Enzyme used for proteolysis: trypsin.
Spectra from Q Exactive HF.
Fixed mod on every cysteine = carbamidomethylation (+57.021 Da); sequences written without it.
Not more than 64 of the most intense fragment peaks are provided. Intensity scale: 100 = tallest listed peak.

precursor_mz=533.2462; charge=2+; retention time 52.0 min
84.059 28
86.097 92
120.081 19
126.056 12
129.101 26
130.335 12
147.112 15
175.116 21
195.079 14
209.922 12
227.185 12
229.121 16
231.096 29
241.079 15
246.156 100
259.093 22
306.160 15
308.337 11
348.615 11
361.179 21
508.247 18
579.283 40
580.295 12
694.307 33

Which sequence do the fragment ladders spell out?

Precursor: m/z 533.2462; charge: 2+; neutral mass: 1064.478 Da.

y ions read from the C-terminal end; the starting point is water plus a proton (19.018):
y1 175.116: +156.098 = R
y2 246.156: +71.040 = A
y3 361.179: +115.023 = D
y4 508.247: +147.068 = F
y5 579.283: +71.036 = A
y6 694.307: +115.024 = D
How far from the last y ion to MH+? 371.18 = a gap of unknown composition

That gives [371.18]DAFDAR; these steps do not settle the rest.

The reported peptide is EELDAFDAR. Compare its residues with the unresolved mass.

371.18 = EEL (calculated 371.169)
The peptide's calculated mass is 1064.477 Da.

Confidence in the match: 99%
Marked peaks:
86.10	immonium L/I
120.08	immonium F
175.12	y1
231.10	a2
241.08	b2-18
246.16	y2
259.09	b2
361.18	y3
508.25	y4
579.28	y5
694.31	y6